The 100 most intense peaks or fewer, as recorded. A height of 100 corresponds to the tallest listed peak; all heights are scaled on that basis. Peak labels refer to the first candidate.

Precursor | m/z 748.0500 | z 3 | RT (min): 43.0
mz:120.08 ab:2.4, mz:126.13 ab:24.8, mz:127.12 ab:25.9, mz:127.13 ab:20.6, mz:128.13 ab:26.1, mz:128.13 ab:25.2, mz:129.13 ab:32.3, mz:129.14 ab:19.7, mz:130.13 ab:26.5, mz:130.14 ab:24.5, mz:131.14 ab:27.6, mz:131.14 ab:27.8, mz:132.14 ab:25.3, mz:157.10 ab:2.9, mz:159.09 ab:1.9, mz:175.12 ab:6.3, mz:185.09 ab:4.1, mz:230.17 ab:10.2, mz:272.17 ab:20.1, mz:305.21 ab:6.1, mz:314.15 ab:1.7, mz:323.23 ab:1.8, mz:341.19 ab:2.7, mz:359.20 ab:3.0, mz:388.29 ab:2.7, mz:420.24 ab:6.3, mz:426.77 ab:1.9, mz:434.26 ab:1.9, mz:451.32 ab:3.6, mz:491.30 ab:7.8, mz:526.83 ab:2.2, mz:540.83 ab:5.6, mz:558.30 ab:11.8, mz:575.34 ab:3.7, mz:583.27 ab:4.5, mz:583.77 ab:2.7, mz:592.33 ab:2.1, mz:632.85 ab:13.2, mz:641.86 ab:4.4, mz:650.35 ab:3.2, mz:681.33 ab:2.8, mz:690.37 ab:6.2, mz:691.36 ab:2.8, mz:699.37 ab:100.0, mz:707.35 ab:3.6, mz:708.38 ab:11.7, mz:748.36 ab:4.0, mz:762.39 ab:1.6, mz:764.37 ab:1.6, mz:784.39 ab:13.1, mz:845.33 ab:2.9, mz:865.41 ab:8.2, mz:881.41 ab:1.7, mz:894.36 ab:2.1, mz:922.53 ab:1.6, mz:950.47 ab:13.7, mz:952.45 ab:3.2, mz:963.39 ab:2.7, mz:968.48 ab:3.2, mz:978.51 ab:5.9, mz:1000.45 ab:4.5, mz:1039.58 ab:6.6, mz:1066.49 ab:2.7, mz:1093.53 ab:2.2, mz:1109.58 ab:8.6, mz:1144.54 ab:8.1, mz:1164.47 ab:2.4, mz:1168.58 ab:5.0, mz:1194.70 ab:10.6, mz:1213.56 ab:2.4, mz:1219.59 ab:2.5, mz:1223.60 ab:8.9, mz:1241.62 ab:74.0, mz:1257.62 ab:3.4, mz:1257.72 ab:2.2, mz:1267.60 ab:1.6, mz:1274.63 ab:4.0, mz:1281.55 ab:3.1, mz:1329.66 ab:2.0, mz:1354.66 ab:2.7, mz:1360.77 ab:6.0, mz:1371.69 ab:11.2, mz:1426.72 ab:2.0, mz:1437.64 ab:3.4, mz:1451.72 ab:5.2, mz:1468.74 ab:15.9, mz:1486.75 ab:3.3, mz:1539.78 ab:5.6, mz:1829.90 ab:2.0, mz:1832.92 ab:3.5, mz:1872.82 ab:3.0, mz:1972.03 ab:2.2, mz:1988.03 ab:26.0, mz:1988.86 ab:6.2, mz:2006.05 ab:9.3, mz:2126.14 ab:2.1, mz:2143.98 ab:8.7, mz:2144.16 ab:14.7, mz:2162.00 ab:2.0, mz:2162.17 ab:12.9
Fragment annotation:
ion	m/z
y1	175.12
y6	558.30
y8	784.39
b1	434.26
b3	691.36
b4	762.39
b5	1194.70
y10-H3PO4	950.47
b7-H3PO4	1360.77
whole tag	305.21
reporter ion	126.13
reporter ion	127.12
reporter ion	127.13
reporter ion	128.13
reporter ion	128.13
reporter ion	129.13
reporter ion	129.14
reporter ion	130.13
reporter ion	130.14
reporter ion	131.14
reporter ion	131.14
reporter ion	132.14
Sequence: [TMTpro]-EQEAK[TMTpro]PS[Phospho]PEPAAGSR, very likely
Chemical formula: C80[13C]14H155N22[15N]4O34P; Calculated monoisotopic mass: 2241.1288 Da; Mass error: -0.3 ppm; Bond coverage: 7 of 14; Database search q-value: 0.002; From protein: Zinc finger protein 703 (Znf703, P0CL69); Location: 251-265; Protein's organism: Mus musculus; Precursor neutral mass: 2241.128 Da; Residues the ladder does not order: Q2-E3, P6-S7, P8-E9, P10-S14

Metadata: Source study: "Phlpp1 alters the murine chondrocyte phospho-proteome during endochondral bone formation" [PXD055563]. The sample comes from Mus musculus. Experimental condition: material: chondrocytes; extract: phosphopeptide enriched (Fe-NTA); fraction: 11. Digested with trypsin. Instrument: Orbitrap Fusion Lumos.